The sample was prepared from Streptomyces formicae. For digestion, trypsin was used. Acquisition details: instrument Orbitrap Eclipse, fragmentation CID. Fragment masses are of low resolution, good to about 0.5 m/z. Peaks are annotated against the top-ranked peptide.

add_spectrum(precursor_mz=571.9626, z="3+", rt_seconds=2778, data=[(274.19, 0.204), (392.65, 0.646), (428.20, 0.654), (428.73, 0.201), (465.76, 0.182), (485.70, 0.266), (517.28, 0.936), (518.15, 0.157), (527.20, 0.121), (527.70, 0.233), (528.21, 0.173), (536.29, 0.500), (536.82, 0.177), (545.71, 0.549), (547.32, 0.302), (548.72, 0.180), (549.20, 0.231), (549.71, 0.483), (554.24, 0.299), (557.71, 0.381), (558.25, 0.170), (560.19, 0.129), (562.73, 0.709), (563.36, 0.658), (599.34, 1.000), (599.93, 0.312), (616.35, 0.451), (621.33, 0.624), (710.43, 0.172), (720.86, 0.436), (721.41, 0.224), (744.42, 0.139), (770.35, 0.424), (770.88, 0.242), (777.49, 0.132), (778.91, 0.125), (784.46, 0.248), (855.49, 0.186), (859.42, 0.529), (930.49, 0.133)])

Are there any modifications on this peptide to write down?
Yes, modified as follows: a TMTpro tag on the N-terminus.

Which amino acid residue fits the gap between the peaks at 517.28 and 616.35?
Here the gap is 99.07, a match for valine (V) with its residue mass of 99.07.

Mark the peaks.
274.19: y2+ +VR, 517.28: y4+ +NE, 616.35: y5+ +V, 744.42: y6+ +Q, 859.42: y7+ +D, 930.49: y8+ +A, 465.76: y8++, 547.32: y9++ +Y, 621.33: b3+ +(+304.21)-STQ, 784.46: b4+ +Y, 855.49: b5+ +A, 485.70: b6++ +D, 549.71: b7++ +Q, 599.34: b8++ +V, 720.86: b10++ +NE, 770.35: b11++ +V, 518.15: y4+ isotope

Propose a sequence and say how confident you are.
(+304.21)-STQYADQVNEVR
Estimated confidence: 99%
Could also be: nothing close

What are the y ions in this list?
y2, y4, y5, y6, y7, y8 and y9.

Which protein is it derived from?
Vanadium chloroperoxidase (KY5_2585c, A0A291Q7Z3), residues 227 to 238.

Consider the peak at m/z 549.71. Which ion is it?
m/z 549.71 is b7++: the first 7 residues (STQYADQ), charge 2+.

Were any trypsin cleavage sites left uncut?
Zero missed sites.